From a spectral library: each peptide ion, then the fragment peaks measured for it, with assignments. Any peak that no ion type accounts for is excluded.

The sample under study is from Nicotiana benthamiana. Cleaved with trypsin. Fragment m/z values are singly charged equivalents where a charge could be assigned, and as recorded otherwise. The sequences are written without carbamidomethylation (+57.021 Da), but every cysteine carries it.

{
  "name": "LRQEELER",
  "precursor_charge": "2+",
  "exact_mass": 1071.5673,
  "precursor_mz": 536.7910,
  "ions": {"112.087": [11, "immonium R-NH3"], "158.092": [15, "y1-NH3"], "175.119": [85, "y1"], "253.166": [30, "b2-NH3"], "270.192": [12, "b2"], "417.246": [20, "y3"], "527.293": [12, "b4"], "546.288": [19, "y4"], "656.337": [38, "b5"], "769.421": [23, "b6"], "803.390": [46, "y6"], "870.469": [15, "a7"], "898.463": [59, "b7"], "942.465": [23, "y7-NH3"], "1072.575": [999, "precursor"]}
}
ID confidence: almost certain

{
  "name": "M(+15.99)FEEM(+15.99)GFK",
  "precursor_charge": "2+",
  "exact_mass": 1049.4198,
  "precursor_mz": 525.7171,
  "ions": {"102.055": [147, "immonium E"], "120.081": [537, "immonium F"], "129.102": [999, "y1-H2O"], "130.086": [266, "y1-NH3"], "147.113": [505, "y1"], "231.113": [118, "b2-CH4SO"], "267.116": [925, "a2"], "294.181": [143, "y2"], "295.111": [255, "b2"], "351.203": [263, "y3"], "360.155": [89, "b3-CH4SO"], "424.154": [114, "b3"], "434.240": [157, "y4-CH4SO"], "452.198": [45, "y7^2"], "498.238": [231, "y4"], "563.283": [237, "y5-CH4SO"], "609.271": [158, "y5-H2O"], "627.281": [468, "y5"], "692.325": [504, "y6-CH4SO"], "693.257": [68, "b6-CH4SO"], "738.313": [156, "y6-H2O"], "756.324": [785, "y6"], "839.394": [277, "y7-CH4SO"], "903.392": [360, "y7"]}
}
ID confidence: almost certain

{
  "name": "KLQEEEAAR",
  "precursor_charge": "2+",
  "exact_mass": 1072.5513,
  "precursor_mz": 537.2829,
  "ions": {"101.071": [175, "immonium Q"], "101.108": [61, "a1"], "102.055": [197, "immonium E"], "112.087": [133, "immonium R-NH3"], "158.092": [120, "y1-NH3"], "175.119": [434, "y1"], "246.156": [48, "y2"], "317.193": [94, "y3"], "446.236": [111, "y4"], "575.278": [126, "y5"], "704.321": [462, "y6"], "814.368": [108, "y7-H2O"], "815.354": [190, "y7-NH3"], "832.380": [879, "y7"], "945.463": [748, "y8"], "1073.559": [999, "precursor"]}
}
ID confidence: almost certain